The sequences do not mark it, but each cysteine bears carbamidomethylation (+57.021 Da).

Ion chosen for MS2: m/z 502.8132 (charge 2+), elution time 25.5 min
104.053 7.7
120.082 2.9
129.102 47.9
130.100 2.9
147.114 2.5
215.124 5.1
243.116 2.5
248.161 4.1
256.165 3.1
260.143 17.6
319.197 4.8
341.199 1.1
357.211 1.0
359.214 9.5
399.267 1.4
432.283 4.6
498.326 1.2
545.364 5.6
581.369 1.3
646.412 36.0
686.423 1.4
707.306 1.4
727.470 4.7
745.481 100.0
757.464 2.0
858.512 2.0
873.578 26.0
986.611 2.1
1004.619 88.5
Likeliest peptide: MKVTLLATK [0.99]
PTMs: none
Mass error: +1.8 ppm
Explained intensity: 94%
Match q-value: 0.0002
Precursor neutral mass: 1003.612 Da
Peaks accounted for: 104.05 [M immonium]; 129.10 [y1-18]; 147.11 [y1]; 243.12 [b2-17]; 248.16 [y2]; 260.14 [b2]; 319.20 [y3]; 341.20 [b3-18]; 359.21 [b3]; 432.28 [y4]; 545.36 [y5]; 646.41 [y6]; 686.42 [b6]; 727.47 [y7-18]; 745.48 [y7]; 757.46 [b7]; 858.51 [b8]; 873.58 [y8]; 1004.62 [precursor]

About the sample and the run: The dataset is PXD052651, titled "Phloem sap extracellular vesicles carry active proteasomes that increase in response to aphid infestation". In terms of species, the sample is from Cucumis melo var. momordica. Recorded for this sample: material: phloem sap extracellular vesicles. The digest was prepared with trypsin. The peptides were measured on TripleTOF 5600.